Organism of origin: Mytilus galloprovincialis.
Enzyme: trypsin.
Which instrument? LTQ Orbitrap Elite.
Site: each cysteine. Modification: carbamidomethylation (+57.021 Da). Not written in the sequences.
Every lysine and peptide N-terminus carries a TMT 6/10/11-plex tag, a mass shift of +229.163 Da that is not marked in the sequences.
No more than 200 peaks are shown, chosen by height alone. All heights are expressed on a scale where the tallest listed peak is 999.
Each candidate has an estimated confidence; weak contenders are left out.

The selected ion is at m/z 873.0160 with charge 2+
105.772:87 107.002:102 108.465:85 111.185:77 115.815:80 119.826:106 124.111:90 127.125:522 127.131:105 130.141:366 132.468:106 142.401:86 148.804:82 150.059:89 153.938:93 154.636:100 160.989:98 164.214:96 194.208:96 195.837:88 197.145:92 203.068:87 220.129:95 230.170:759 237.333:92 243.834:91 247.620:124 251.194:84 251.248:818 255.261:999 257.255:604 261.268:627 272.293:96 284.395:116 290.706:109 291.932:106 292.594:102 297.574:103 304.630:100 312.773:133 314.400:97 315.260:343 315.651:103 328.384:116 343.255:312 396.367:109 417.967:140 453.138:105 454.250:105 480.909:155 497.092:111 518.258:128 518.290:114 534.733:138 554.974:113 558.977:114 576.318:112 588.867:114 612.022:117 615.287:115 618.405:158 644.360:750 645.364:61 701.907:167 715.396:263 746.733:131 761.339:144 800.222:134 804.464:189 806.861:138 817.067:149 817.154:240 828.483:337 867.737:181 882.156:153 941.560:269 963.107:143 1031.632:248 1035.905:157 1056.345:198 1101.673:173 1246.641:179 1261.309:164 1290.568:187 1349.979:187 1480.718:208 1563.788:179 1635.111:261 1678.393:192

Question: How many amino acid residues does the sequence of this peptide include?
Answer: The peptide has 11 residues.

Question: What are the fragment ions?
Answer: y3 +LEK (618.405); y5 +EG (804.464); y8 +ALI (1101.673); b1 +L (343.255); b3 +WD (644.360); b4 +A (715.396); b5 +L (828.483); b6 +I (941.560); a1 (315.260); whole tag (230.170); reporter (127.125); reporter (127.131); reporter (130.141); b3 isotope (645.364)

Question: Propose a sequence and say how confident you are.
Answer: {"LWDALIEGLEK": "confident, 99%"}

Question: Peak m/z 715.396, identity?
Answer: The ion b4 accounts for m/z 715.396: the first 4 residues (LWDA), charge 1+.